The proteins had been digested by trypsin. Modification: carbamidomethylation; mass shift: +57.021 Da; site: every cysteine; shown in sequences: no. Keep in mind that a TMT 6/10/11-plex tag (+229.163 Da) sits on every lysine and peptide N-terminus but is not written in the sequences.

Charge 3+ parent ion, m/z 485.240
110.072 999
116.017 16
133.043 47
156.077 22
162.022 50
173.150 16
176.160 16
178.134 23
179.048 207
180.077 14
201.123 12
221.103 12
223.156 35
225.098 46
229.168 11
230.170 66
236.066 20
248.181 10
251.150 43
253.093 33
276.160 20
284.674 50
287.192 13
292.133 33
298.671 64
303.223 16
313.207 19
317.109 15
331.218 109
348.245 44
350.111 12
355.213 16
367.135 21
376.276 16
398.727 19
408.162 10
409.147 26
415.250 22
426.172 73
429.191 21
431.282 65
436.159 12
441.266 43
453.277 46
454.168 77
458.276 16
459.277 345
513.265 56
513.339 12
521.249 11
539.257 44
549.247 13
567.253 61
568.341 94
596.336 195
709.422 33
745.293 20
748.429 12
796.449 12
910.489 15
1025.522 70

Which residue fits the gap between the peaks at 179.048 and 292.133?
The distance between the peaks is 113.085, which fits the residue mass of leucine or isoleucine (L/I), 113.084.

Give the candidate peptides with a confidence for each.
TQHLSNDHIC
Certainty: secure, 99%

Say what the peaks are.
immonium H = 110.072, immonium C(cam) = 133.043, y1 = 179.048, int. LS = 201.123, int. HL-CO = 223.156, int. DH-CO = 225.098, tag ion = 230.170, int. HL = 251.150, int. DH = 253.093, y2 = 292.133, b3^2 = 298.671, a1 = 303.223, int. SND = 317.109, b1 = 331.218, b4^2 = 355.213, int. NDH = 367.135, b5^2 = 398.727, y3 = 429.191, a2 = 431.282, b2-H2O = 441.266, int. SNDH = 454.168, b2 = 459.277, b7^2 = 513.265, a3 = 568.341, b3 = 596.336, b4 = 709.422, y6 = 745.293, b5 = 796.449, b6 = 910.489, b7 = 1025.522